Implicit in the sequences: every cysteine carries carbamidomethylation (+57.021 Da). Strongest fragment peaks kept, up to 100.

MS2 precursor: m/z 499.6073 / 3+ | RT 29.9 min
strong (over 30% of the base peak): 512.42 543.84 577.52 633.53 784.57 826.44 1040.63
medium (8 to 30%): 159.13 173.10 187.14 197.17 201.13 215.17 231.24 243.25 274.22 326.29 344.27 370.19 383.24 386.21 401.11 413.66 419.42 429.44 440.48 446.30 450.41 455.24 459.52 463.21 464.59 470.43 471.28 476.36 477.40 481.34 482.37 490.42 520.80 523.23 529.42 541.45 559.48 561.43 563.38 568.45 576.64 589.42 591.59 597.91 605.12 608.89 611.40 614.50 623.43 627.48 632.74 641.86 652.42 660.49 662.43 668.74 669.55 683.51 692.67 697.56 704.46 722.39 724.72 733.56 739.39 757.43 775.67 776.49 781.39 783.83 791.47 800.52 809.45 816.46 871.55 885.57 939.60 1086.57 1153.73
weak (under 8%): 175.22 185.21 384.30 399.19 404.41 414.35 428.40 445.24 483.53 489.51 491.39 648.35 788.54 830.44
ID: LTELTISQVEHAR (prob. 0.99)
Mods: none
Explained intensity: 31%
Backbone bonds with an ion: 11 of 12
Order not shown by the fragments: H11-A12
Fragment assignments: y1+ = 175.22, y3+ = 383.24, y4+ = 512.42, y5+ = 611.40, y6+ = 739.39, y6++ = 370.19, y7+ = 826.44, y8+ = 939.60, y8++ = 470.43, y9+ = 1040.63, y9++ = 520.80, y10+ = 1153.73, y10++ = 577.52, y11++ = 641.86, y11+++ = 428.40, y12++ = 692.67, b2+ = 215.17, b3+ = 344.27, b2-H2O+ = 197.17

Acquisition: Conditions of this sample: run type: fraction series; organism: Candidatus Nanohaloarchaeum antarcticus with Halorubrum lacusprofundi (enrichment co-culture); material: cells (whole cell protein extract); extract: SDS-PAGE gel slice, in-gel trypsin digest; fraction: gel slice 95-175 kDa. The digestion used trypsin. MS used: Orbitrap Fusion Lumos. MS2 resolution: low (0.5 m/z tolerance).